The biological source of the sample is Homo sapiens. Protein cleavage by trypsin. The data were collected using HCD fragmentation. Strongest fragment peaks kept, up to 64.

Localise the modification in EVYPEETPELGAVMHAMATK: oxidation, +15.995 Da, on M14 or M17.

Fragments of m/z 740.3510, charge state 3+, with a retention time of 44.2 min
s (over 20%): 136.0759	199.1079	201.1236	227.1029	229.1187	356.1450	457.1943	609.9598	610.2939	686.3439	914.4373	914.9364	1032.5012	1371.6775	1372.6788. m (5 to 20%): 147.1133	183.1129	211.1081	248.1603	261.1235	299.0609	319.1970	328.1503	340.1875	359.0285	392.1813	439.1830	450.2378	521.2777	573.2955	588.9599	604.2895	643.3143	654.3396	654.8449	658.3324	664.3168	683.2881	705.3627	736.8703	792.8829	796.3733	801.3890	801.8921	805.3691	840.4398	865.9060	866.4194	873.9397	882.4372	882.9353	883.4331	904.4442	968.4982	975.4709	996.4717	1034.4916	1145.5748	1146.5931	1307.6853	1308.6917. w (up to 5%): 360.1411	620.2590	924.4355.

So it is M14: EVYPEETPELGAVM[Oxidation]HAMATK. The modification must be on M14, not on M17, to fit y4 at 450.2378, y5 at 521.2777 and y6 at 658.3324.

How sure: very strong, 99%
Assigned peaks: 147.1133 y1 +K | 248.1603 y2 +T | 319.1970 y3 +A | 450.2378 y4 +M | 521.2777 y5 +A | 658.3324 y6 +H | 805.3691 y7 +M[Oxidation] | 904.4442 y8 +V | 975.4709 y9 +A | 1032.5012 y10 +G | 1145.5748 y11 +L | 573.2955 y11++ | 1371.6775 y13 +PE | 686.3439 y13++ | 736.8703 y14++ +T | 801.3890 y15++ +E | 865.9060 y16++ +E | 914.4373 y17++ +P | 609.9598 y17+++ | 664.3168 y18+++ +Y | 229.1187 b2 +EV | 392.1813 b3 +Y | 840.4398 y8-CH4SO | 968.4982 y10-CH4SO | 1307.6853 y13-CH4SO | 654.3396 y13-CH4SO++ | 792.8829 y15-NH3++ | 882.4372 y17-CH4SO++ | 211.1081 b2-H2O | 201.1236 a2 | 199.1079 internal TP | 227.1029 internal PE | 261.1235 internal YP | 328.1503 internal ETP | 340.1875 internal PEL | 356.1450 internal PEE | 360.1411 internal EET | 457.1943 internal PEET | 683.2881 internal PEETPE | 136.0759 Y immonium | 610.2939 y17+++ 13C | 654.8449 y13-CH4SO++ 13C | 801.8921 y15++ 13C | 882.9353 y17-CH4SO++ 13C | 883.4331 y17-CH4SO++ 13C2 | 914.9364 y17++ 13C | 1308.6917 y13-CH4SO 13C | 1372.6788 y13 13C